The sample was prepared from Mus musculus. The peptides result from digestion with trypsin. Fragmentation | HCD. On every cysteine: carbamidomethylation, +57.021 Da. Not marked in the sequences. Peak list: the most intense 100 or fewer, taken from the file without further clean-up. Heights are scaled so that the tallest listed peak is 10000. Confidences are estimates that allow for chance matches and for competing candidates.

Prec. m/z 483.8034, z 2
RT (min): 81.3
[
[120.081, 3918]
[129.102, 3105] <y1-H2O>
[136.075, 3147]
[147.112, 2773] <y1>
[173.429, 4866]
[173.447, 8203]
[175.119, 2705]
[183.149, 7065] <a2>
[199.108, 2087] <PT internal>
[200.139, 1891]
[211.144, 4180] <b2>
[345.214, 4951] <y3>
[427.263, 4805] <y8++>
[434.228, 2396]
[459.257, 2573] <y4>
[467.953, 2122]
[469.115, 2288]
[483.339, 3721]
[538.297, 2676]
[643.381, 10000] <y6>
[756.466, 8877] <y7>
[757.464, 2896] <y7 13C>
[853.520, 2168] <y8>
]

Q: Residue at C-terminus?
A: K, lysine.

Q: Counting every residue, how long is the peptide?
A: 9 residues long.

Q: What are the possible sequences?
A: LPLALNPTK
Match confidence: 99%